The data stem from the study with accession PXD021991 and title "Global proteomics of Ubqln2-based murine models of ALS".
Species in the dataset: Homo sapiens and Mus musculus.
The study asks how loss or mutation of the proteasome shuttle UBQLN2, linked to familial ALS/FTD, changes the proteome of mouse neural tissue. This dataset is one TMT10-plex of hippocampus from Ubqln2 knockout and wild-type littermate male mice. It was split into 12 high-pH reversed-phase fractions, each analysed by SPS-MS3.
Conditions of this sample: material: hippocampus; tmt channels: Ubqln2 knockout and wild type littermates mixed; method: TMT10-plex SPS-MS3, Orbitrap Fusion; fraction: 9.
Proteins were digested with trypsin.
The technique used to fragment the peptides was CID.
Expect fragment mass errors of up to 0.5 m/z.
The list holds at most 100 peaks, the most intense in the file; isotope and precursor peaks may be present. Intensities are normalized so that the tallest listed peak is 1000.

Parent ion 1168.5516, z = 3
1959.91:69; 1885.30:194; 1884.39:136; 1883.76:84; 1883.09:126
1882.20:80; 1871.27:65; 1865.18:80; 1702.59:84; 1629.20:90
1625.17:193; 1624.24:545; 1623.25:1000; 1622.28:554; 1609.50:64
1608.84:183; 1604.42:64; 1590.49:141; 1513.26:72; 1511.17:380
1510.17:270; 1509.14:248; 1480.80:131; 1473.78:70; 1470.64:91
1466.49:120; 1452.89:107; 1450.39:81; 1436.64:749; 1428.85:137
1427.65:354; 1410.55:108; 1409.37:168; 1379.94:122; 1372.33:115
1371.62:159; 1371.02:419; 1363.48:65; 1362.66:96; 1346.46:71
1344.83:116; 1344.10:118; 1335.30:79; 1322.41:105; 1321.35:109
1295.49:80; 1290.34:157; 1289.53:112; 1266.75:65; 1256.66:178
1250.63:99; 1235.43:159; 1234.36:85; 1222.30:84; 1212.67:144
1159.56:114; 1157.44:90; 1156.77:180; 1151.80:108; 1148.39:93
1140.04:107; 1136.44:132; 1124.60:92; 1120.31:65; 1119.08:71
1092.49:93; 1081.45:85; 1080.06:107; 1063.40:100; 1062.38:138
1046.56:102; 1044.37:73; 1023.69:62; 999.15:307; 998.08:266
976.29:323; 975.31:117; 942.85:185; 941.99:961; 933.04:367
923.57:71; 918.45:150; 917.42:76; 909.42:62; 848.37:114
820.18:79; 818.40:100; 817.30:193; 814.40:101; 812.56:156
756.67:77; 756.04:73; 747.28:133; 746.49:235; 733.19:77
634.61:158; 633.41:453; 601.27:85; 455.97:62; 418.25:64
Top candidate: [TMT6plex]-QSGVANEGTDTGYLPASSMSSATSGTALSQEGGR
Confidence: 0.90
Modified residues: a TMT 6/10/11-plex tag on the N-terminus
Molecular formula: C139[13C]4H232N41[15N]O58S
Error: +0.3 ppm
Intensity explained: 26%
Bond coverage: 12 of 33
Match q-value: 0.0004
Protein match: Rho guanine nucleotide exchange factor 12 (Arhgef12, Q8R4H2)
Position in protein: 648-681
Fragment assignments: 418.25 = y4; 601.27 = b4; 633.41 = y6; 634.61 = y6 isotope; 746.49 = y7; 817.30 = y8; 818.40 = y8 isotope; 918.45 = y9; 998.08 = y21++; 1062.38 = y11; 1063.40 = y11 isotope; 1092.49 = b20++; 1212.67 = b23-H2O++; 1266.75 = y26++; 1289.53 = b11; 1295.49 = y27++; 1335.30 = b26-H2O++; 1344.10 = b26++; 1371.02 = b27-H2O++; 1379.94 = b27++; 1427.65 = b28-H2O++; 1436.64 = b28++